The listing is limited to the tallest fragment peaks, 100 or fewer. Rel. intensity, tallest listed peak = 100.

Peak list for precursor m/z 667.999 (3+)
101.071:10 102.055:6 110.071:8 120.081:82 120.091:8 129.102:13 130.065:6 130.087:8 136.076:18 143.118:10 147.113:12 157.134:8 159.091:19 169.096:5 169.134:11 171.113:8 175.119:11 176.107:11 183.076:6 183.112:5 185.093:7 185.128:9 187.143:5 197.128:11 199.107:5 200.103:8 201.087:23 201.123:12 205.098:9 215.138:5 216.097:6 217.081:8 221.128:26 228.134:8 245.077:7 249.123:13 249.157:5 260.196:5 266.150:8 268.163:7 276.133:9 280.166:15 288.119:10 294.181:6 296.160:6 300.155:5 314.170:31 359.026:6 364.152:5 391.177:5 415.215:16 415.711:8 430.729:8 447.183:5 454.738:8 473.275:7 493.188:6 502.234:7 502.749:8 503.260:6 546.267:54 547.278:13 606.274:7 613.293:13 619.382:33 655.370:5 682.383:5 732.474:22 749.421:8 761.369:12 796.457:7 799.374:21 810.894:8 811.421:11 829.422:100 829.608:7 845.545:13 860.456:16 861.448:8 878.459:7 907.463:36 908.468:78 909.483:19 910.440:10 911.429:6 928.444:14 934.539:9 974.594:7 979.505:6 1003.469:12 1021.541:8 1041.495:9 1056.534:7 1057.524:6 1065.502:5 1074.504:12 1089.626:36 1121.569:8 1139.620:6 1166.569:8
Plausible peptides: {"VQGDAAAWFGAVPSVPAAC[Carbamidomethyl]K": "90%"}
Calculated mass: 2000.9778 Da | Matched intensity: 32% | Bonds covered: 8 of 19
Fragment assignments:
immonium Q	101.071
immonium F	120.081
y1-H2O	129.102
y1-NH3	130.087
y1	147.113
immonium W	159.091
b2	228.134
internal AVP	268.163
internal FGA	276.133
internal WFG	391.177
y8++	415.215
y5	546.267
b7	613.293
b8	799.374
y8-H2O	811.421
y8	829.422
b10	1003.469
b11	1074.504

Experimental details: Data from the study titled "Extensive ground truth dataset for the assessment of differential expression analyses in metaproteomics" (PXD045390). The digest was prepared with trypsin. Tandem mass spectra were obtained on Orbitrap Exploris 480 by means of HCD fragmentation.